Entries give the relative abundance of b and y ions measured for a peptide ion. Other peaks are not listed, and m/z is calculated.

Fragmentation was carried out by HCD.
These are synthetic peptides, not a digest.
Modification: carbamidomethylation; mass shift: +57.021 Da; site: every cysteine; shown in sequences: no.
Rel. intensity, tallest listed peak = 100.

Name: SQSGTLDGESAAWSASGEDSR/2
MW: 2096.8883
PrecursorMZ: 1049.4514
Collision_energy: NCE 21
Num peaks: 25
216.098 10 b2
262.151 11 y2
377.178 10 y3
461.199 11 b5
563.242 20 y5
650.274 37 y6
689.310 21 b7
721.311 28 y7
808.343 100 y8
875.374 18 b9
898.390 14 y18^2
941.906 54 y19^2
962.406 13 b10
994.422 73 y9
1005.935 11 y20^2
1033.443 21 b11
1065.460 50 y10
1104.480 26 b12
1136.497 25 y11
1223.529 45 y12
1290.560 33 b13
1352.571 10 y13
1409.593 41 y14
1524.620 29 y15
1637.704 15 y16

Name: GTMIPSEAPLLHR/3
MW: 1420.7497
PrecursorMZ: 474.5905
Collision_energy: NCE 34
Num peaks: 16
159.076 10 b2
175.119 38 y1
290.117 13 b3
312.178 12 y2
318.203 15 y5^2
353.722 4 y6^2
403.201 1 b4
425.262 16 y3
461.759 4 y8^2
510.285 28 y9^2
538.346 10 y4
635.399 100 y5
706.436 38 y6
835.478 38 y7
922.510 64 y8
1019.563 16 y9

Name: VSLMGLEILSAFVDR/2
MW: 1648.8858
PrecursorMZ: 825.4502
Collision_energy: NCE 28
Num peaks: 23
175.119 21 y1
187.108 10 b2
290.146 9 y2
300.192 26 b3
389.214 7 y3
488.254 6 b5
536.283 22 y4
601.338 7 b6
607.320 25 y5
675.858 4 y12^2
694.352 79 y6
730.380 11 b7
732.400 4 y13^2
807.436 88 y7
843.464 7 b8
920.520 69 y8
956.549 3 b9
1049.563 100 y9
1162.647 26 y10
1219.668 100 y11
1350.709 31 y12
1463.793 4 y13
1550.825 2 y14

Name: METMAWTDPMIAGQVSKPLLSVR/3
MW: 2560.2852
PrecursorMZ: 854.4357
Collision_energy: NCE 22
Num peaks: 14
261.090 18 b2
362.138 22 b3
493.179 8 b4
564.216 25 b5
750.295 15 b6
798.469 27 y15^2
851.343 5 b7
855.982 32 y16^2
906.506 85 y17^2
966.370 2 b8
999.546 100 y18^2
1035.064 58 y19^2
1100.584 18 y20^2
1151.108 22 y21^2

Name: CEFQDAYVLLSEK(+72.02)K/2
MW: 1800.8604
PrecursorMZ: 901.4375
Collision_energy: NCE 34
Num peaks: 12
147.113 14 y1
347.229 79 y2
476.271 15 y3
563.304 100 y4
676.388 56 y5
789.472 66 y6
888.540 39 y7
1051.603 47 y8
1122.641 28 y9
1237.667 57 y10
1365.726 22 y11
1512.794 29 y12

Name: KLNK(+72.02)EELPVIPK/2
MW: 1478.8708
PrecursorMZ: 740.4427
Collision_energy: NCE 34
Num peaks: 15
147.113 18 y1
244.166 100 y2
357.250 7 y3
464.261 2 b7^2
512.787 4 b8^2
553.371 5 y5
685.388 2 b5
814.430 11 b6
924.540 3 y8
927.515 40 b7
1123.636 32 b9
1124.656 20 y9
1236.720 28 b10
1238.699 4 y10
1351.783 2 y11

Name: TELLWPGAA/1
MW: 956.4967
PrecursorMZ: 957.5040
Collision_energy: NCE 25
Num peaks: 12
218.114 1 y3
231.098 4 b2
315.166 100 y4
344.182 36 b3
457.266 59 b4
501.246 49 y5
614.330 3 y6
643.345 66 b5
727.414 1 y7
740.398 7 b6
797.419 2 b7
868.456 11 b8